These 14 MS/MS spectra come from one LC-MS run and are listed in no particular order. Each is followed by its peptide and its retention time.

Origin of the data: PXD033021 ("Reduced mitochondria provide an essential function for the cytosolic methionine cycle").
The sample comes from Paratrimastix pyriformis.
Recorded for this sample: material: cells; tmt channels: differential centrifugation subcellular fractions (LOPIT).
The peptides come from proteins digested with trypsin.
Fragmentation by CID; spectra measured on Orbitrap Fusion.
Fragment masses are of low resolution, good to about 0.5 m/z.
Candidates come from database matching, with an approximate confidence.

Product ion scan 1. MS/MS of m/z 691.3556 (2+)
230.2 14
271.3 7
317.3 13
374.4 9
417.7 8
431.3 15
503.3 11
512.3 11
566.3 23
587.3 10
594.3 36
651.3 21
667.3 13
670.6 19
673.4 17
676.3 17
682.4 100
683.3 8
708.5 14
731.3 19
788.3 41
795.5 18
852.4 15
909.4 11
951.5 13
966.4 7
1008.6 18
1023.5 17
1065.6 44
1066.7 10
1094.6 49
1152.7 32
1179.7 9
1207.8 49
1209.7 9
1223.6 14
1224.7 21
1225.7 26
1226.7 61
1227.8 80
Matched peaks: y7 = 587.3, y9 = 731.3, y10 = 788.3, y11 = 951.5, y12 = 1008.6, y13 = 1065.6, b1 = 317.3, b2 = 374.4, b3 = 431.3, b4 = 594.3, b5 = 651.3, b6 = 708.5, b7 = 795.5, b8 = 852.4, b9 = 909.4, b10 = 966.4, b11 = 1023.5, b12 = 1094.6, b13 = 1207.8, y2-NH3 = 271.3, y6-H2O = 512.3, a4 = 566.3, precursor-H2O 2+ = 682.4, y13 13C = 1066.7
Plausible peptides:
* (+229.16)-SGGYGGSGGGGALR, near certain
Eluted at 45.1 min

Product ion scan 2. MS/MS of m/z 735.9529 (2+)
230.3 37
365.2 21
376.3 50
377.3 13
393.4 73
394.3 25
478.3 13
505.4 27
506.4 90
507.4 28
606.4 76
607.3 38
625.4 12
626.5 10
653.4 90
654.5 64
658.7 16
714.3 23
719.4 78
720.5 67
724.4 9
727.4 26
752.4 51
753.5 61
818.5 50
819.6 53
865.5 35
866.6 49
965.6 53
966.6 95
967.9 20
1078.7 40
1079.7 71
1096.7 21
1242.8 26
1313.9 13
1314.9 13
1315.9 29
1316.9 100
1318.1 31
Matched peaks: y1 = 376.3, y2 = 505.4, y3 = 606.4, y4 = 719.4, y5 = 818.5, y6 = 965.6, y7 = 1078.7, b1 = 393.4, b2 = 506.4, b3 = 653.4, b4 = 752.4, b5 = 865.5, b6 = 966.6, a1 = 365.2, a2 = 478.3, a3 = 625.4, a4 = 724.4, y1 13C = 377.3, b1 13C = 394.3, b2 13C = 507.4, y3 13C = 607.3
Plausible peptides:
* (+229.16)-YLFVITEK(+229.16), near certain
Eluted at 125.6 min

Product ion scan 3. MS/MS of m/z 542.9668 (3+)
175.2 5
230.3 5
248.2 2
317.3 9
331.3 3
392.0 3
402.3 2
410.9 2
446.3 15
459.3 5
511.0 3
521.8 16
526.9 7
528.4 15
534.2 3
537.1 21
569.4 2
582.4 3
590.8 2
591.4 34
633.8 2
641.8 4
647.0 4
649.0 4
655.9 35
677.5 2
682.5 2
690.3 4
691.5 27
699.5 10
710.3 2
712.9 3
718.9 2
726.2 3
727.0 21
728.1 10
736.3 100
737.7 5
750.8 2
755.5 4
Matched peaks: y1 = 175.2, y3 = 317.3, y6 = 710.3, y9 2+ = 649.0, b1 = 331.3, b3 2+ = 402.3, b4 2+ = 459.3, b7 2+ = 655.9, b8 2+ = 691.5, b9 2+ = 727.0, y4 or b2 = 446.3, y8 2+ or b6 2+ = 591.4, precursor-H2O 3+ = 537.1
Plausible peptides:
* (+229.16)-TDK(+229.16)NYTEAAR, near certain
Eluted at 45.4 min

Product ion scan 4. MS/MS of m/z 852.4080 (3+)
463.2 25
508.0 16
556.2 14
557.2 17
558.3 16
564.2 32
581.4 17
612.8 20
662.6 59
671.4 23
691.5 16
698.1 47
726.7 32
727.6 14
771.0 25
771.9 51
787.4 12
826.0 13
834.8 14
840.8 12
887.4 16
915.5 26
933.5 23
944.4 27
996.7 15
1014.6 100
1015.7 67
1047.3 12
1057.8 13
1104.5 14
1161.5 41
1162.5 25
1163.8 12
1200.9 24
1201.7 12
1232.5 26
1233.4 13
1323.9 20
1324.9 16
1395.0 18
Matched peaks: y3 = 463.2, y4 = 564.2, y6 = 887.4, y7 = 944.4, y8 = 1104.5, y9 = 1161.5, y9 2+ = 581.4, y10 = 1232.5, b4 = 787.4, b5 = 915.5, b6 = 1014.6, b9 = 1323.9, b9 2+ = 662.6, b10 2+ = 698.1, b11 2+ = 726.7, b13 2+ = 834.8, b15 2+ = 996.7, b16 2+ = 1047.3, b13-H2O 2+ = 826.0, b6 13C = 1015.7, y9 13C = 1162.5, y10 13C = 1233.4, b9 13C = 1324.9
Plausible peptides:
* (+229.16)-WELEQVPLVAGC(+57.02)GC(+57.02)YTC(+57.02)QR, near certain
Eluted at 130.3 min

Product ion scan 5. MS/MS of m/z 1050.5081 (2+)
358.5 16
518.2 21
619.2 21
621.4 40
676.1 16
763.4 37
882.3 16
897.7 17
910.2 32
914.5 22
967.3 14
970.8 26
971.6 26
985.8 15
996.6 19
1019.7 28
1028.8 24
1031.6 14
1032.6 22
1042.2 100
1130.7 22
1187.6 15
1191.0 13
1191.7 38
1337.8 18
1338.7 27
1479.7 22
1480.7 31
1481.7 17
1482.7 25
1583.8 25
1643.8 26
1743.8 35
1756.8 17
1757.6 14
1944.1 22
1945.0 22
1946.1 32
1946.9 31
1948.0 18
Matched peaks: y5 = 621.4, y8 = 970.8, y11 = 1337.8, b1 = 358.5, b2 = 518.2, b3 = 619.2, b5 = 763.4, b6 = 910.2, b7 = 967.3, b8 = 1130.7, b9 = 1187.6, b11 = 1479.7, a6 = 882.3
Plausible peptides:
* (+229.16)-QC(+57.02)TGSFGYGYEYIGLR, near certain
Eluted at 114.2 min

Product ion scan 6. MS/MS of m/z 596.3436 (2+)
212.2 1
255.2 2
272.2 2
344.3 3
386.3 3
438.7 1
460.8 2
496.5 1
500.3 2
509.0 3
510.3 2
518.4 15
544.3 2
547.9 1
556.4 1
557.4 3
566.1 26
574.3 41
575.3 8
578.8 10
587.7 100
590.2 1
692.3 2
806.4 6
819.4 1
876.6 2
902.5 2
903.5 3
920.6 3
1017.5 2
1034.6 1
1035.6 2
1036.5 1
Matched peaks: y7 = 806.4, b1 = 386.3, b6 = 920.6, b6 2+ = 460.8, b7 = 1017.5, b6-NH3 = 903.5, precursor-H2O 2+ = 587.7
Plausible peptides:
* (+229.16)-RNFTATPR, near certain
Eluted at 37.4 min

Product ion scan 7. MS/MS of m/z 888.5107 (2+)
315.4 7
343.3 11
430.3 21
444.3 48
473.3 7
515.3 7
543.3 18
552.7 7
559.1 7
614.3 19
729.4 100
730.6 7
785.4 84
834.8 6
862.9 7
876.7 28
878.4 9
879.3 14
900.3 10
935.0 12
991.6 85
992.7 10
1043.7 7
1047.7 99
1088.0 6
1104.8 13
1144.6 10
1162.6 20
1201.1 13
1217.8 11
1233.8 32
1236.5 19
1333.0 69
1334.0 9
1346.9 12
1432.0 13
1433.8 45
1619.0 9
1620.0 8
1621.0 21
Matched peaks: y4 = 444.3, y5 = 559.1, y7 = 785.4, y8 = 900.3, y9 = 1047.7, y10 = 1162.6, y11 = 1233.8, y12 = 1346.9, y13 = 1433.8, b1 = 343.3, b2 = 430.3, b3 = 543.3, b4 = 614.3, b5 = 729.4, b6 = 876.7, b7 = 991.6, b8 = 1104.8, b9 = 1217.8, b10 = 1333.0, b11 = 1432.0, y10-H2O = 1144.6, a1 = 315.4, precursor-H2O 2+ = 879.3, b7 13C = 992.7, b10 13C = 1334.0
Plausible peptides:
* (+229.16)-LSIADFDLLDVIGR, near certain
Eluted at 178.4 min

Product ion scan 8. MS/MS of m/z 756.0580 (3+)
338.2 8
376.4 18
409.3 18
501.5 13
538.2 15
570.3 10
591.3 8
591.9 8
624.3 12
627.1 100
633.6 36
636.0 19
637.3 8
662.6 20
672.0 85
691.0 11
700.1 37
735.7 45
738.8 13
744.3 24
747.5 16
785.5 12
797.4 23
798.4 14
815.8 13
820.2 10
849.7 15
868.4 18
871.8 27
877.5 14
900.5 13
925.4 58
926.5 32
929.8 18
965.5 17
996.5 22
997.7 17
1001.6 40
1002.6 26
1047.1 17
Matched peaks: y2 = 338.2, y3 = 409.3, y4 = 538.2, y6 = 797.4, y7 = 868.4, y8 = 925.4, y9 = 996.5, y12 2+ = 633.6, b5 = 785.5, b6 = 900.5, b7 = 1001.6, b7 2+ = 501.5, b10 2+ = 636.0, b12 2+ = 700.1, b13 2+ = 735.7, b16 2+ = 929.8, y12-H2O 2+ = 624.3, b9-H2O 2+ = 591.3, b10-H2O 2+ = 627.1, b11-H2O 2+ = 662.6, b12-H2O 2+ = 691.0, y6 13C = 798.4, y8 13C = 926.5, y9 13C = 997.7, b7 13C = 1002.6
Plausible peptides:
* (+229.16)-TDLILDTPTAAGAC(+57.02)VEAYR, near certain
Eluted at 122.5 min

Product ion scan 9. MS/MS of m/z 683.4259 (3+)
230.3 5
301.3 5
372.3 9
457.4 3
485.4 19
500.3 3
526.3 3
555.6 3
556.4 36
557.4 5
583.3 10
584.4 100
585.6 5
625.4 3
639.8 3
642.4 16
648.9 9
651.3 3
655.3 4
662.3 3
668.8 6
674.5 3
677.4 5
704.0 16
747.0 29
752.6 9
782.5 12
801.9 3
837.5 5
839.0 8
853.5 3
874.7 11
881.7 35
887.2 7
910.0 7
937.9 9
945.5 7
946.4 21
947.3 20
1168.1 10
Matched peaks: y6 = 642.4, y7 2+ = 500.3, y9 2+ = 584.4, y10 2+ = 648.9, y12 2+ = 747.0, y13 2+ = 782.5, y14 2+ = 839.0, y15 2+ = 874.7, b1 = 301.3, b2 = 372.3, b3 = 485.4, b4 = 556.4, b7 = 881.7, b10 2+ = 704.0, b13 2+ = 837.5, b14 2+ = 887.2, b15 2+ = 937.9, a3 = 457.4, b6 or b11 2+ = 752.6, b4 13C = 557.4
Plausible peptides:
* (+229.16)-AALAPVEPAK(+229.16)PVAVTR, near certain
Eluted at 87.3 min

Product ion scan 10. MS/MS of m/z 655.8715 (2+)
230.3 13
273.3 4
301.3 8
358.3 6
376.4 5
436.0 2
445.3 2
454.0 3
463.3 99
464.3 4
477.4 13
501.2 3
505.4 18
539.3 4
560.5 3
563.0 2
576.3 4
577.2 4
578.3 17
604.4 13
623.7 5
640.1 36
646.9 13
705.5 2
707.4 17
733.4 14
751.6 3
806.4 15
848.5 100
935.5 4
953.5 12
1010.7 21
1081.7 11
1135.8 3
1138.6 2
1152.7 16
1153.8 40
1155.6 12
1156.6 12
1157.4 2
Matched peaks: y1 = 376.4, y2 = 463.3, y3 = 576.3, b6 = 848.5, y1-H2O = 358.3, y2-H2O = 445.3, a5 = 707.4, precursor-H2O 2+ = 646.9, y2 13C = 464.3
Plausible peptides:
* (+229.16)-EAM(+15.99)TGISK(+229.16), very likely
Eluted at 72.7 min

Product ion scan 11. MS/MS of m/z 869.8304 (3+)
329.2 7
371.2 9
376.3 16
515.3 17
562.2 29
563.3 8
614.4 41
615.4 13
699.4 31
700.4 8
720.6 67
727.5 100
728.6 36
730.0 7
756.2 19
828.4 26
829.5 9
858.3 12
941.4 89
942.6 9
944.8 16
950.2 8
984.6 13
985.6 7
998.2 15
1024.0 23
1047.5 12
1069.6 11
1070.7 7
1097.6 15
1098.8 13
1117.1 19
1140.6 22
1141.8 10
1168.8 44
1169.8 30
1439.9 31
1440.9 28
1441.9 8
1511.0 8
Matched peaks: y1 = 376.3, y2 = 562.2, y3 = 699.4, y4 = 828.4, y6 = 1069.6, y7 = 1140.6, y10 = 1439.9, y10 2+ = 720.6, y11 = 1511.0, y11 2+ = 756.2, y16 2+ = 1047.5, b1 = 329.2, b3 = 515.3, b4 = 614.4, b5 = 727.5, b7 = 984.6, b8 = 1097.6, b9 = 1168.8, b17 2+ = 1024.0, b18 2+ = 1117.1, y14 2+ or y5 = 941.4, y2 13C = 563.3, b4 13C = 615.4, y3 13C = 700.4, b5 13C = 728.6, y4 13C = 829.5, b7 13C = 985.6, y6 13C = 1070.7, b8 13C = 1098.8, y7 13C = 1141.8, b9 13C = 1169.8, y10 13C = 1440.9
Plausible peptides:
* (+229.16)-VSVVLPC(+57.02)IAPTTAQLEHWK(+229.16), near certain
Eluted at 134.6 min

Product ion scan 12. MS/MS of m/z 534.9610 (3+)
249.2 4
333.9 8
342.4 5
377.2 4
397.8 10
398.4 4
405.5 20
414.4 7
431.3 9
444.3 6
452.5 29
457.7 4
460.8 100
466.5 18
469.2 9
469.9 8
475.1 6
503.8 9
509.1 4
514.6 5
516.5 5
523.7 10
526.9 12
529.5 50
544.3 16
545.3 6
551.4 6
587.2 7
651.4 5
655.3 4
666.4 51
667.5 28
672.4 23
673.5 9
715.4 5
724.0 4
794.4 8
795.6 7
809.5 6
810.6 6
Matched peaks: y3 = 431.3, y4 = 544.3, y5 = 672.4, y6 = 809.5, y6 2+ = 405.5, y7 2+ = 469.2, y8 2+ = 526.9, b2 = 414.4, b3 = 551.4, b4 = 666.4, b4 2+ = 333.9, b5 = 794.4, b5 2+ = 397.8, b6 2+ = 466.5, y4 13C = 545.3, b4 13C = 667.5, y5 13C = 673.5
Plausible peptides:
* (+229.16)-ALHDQHQLQQR, near certain
Eluted at 32.6 min

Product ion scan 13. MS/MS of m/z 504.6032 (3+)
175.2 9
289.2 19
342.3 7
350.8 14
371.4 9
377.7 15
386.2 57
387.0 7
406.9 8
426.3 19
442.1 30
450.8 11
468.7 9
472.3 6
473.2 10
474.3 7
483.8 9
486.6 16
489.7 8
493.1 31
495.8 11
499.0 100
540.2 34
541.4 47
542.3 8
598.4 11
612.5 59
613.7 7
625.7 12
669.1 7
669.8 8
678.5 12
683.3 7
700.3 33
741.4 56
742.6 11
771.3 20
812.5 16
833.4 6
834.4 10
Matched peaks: y1 = 175.2, y2 = 289.2, y3 = 426.3, y4 = 540.2, y5 = 700.3, y5 2+ = 350.8, y6 = 771.3, y6 2+ = 386.2, y7 2+ = 450.8, b3 = 541.4, b5 = 741.4, b5 2+ = 371.4, b6 = 812.5, b6 2+ = 406.9, b10 2+ = 669.8, y5-NH3 = 683.3, y8 2+ or b7 2+ = 486.6, b4 or b9 2+ = 612.5, b3 13C = 542.3, b5 13C = 742.6
Plausible peptides:
* (+229.16)-VLVAEAC(+57.02)NHNR, near certain
Eluted at 51.5 min

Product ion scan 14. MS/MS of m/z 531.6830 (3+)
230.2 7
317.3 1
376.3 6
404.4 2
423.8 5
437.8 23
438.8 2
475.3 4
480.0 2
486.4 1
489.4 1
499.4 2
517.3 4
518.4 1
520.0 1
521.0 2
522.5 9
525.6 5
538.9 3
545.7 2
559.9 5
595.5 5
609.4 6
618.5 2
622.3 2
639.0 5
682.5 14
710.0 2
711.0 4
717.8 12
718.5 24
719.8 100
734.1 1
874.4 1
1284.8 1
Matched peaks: y2 = 475.3, y4 = 719.8, y5 2+ = 538.9, y6 2+ = 595.5, y7 2+ = 639.0, b3 = 517.3, b4 2+ = 437.8, b6 2+ = 559.9, b7 2+ = 609.4, b3 13C = 518.4
Plausible peptides:
* (+229.16)-SSIK(+229.16)PFVK(+229.16), near certain
Eluted at 79.2 min